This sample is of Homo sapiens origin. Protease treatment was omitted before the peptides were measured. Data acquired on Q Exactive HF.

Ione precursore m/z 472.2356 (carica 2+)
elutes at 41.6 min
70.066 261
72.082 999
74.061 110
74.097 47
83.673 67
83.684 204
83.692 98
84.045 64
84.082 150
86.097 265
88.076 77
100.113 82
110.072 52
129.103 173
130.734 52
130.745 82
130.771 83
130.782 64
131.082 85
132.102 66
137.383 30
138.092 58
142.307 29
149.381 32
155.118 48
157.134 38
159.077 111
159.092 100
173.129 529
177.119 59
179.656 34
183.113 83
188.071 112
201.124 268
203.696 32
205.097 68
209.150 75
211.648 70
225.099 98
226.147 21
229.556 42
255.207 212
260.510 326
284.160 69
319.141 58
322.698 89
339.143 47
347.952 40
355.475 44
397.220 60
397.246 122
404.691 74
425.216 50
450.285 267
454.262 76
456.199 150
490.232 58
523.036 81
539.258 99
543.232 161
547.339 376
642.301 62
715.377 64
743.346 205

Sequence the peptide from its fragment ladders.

Taking the precursor at m/z 472.2356 with its charge of 2+, we get a neutral mass of 942.457 Da.

Start at 19.018 (water plus a proton) and follow the y series from the C-terminus:
y1 205.097: +186.079 = W
y2 319.141: +114.044 = N
y3 456.199: +137.058 = H
y4 543.232: +87.033 = S
y5 642.301: +99.069 = V
y6 743.346: +101.045 = T
Last y ion to MH+: 200.12 = possibly L/I + S, or T + V

Sequence with mass gaps: [200.12 Da]TVSHNW.

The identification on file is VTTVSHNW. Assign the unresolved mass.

- VT: calculated 200.116, observed 200.12
Whole peptide: calculated 942.456 Da, measured 942.457.

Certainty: 99%
Peak identities: 72.082 [imm. V], 74.061 [imm. T], 110.072 [imm. H], 159.092 [imm. W], 173.129 [a2], 183.113 [b2-H2O], 201.124 [b2], 205.097 [y1], 284.160 [b3-H2O], 319.141 [y2], 339.143 [int(SHN)], 425.216 [int(TVSH)], 456.199 [y3], 543.232 [y4], 642.301 [y5], 743.346 [y6]